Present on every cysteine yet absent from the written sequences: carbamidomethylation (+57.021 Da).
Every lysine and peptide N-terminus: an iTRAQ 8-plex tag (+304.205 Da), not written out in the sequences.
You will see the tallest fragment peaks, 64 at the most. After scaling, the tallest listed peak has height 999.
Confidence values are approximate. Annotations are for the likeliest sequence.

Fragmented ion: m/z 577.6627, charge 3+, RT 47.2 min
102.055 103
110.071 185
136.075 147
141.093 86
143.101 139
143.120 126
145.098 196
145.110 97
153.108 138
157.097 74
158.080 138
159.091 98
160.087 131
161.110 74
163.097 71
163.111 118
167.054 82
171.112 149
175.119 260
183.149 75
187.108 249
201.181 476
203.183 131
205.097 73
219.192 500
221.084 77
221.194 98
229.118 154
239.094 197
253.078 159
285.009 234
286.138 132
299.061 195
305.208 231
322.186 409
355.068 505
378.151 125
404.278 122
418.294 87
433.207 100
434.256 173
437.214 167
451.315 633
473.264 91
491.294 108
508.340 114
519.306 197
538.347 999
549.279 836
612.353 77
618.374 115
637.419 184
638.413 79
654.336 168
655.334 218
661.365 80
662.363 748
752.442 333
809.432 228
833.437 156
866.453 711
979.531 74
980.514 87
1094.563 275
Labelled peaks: y1 +K = 451.32, y2 +S = 538.35, y3 +V = 637.42, y4 +D = 752.44, b1 +E = 434.26, b2 +D = 549.28, b3 +I = 662.36, b4 +F = 809.43, b5 +G = 866.45, b6 +I = 979.53, b7 +D = 1094.56, int GID = 286.14, int DIFG = 433.21, E immonium = 102.06
Potential peptides:
1. EDIFGIDVSK	99%
Monoisotopic mass: 1729.9712 Da; Error: -2.8 ppm; Bonds covered: 9 of 9; Species: Penaeus vannamei; Measured neutral mass: 1729.966 Da; Order not shown by the fragments: none

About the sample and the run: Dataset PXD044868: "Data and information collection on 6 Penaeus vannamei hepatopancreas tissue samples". Sample organism: Penaeus vannamei. Sample conditions: material: hepatopancreas; treatment: white spot syndrome virus infection; time: 12 h post infection. Enzyme: trypsin. MS instrument: Q Exactive HF.